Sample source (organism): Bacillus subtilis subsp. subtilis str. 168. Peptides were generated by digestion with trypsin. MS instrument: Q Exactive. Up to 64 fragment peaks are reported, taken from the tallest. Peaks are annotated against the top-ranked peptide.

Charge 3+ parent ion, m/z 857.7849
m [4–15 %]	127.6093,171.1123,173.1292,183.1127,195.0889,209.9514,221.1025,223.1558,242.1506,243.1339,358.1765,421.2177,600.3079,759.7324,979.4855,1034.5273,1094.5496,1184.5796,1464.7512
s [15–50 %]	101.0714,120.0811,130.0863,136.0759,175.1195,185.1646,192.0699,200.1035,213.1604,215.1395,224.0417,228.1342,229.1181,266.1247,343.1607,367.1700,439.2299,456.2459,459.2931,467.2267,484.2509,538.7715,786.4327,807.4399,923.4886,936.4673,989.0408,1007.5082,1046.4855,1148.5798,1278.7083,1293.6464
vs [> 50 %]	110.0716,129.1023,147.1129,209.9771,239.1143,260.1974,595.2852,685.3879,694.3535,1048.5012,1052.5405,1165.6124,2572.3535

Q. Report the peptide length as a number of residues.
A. The peptide has 23 residues.

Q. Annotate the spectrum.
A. [(147.1129, "y1"), (260.1974, "y2"), (459.2931, "y4"), (685.3879, "y6"), (786.4327, "y7"), (923.4886, "y8"), (1052.5405, "y9"), (1165.6124, "y10"), (1278.7083, "y11"), (989.0408, "y18++"), (229.1181, "b2"), (467.2267, "b4"), (595.2852, "b5"), (694.3535, "b6"), (807.4399, "b7"), (1007.5082, "b9"), (1094.5496, "b10"), (1293.6464, "b12"), (129.1023, "y1-H2O"), (130.0863, "y1-NH3"), (1034.5273, "y9-H2O"), (538.7715, "b10-H2O++"), (439.2299, "a4"), (185.1646, "VI-CO internal"), (200.1035, "AQ internal"), (213.1604, "VI internal"), (215.1395, "IE-CO internal"), (221.1025, "TH-H2O internal"), (228.1342, "QV internal"), (239.1143, "TH internal"), (242.1506, "QI internal"), (243.1339, "IE internal"), (266.1247, "HQ internal"), (367.1700, "THQ internal"), (101.0714, "immonium Q"), (110.0716, "immonium H")]

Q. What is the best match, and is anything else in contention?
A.
1. LDTHQVIEASAQIIEHTPEAQLK: very high, 99%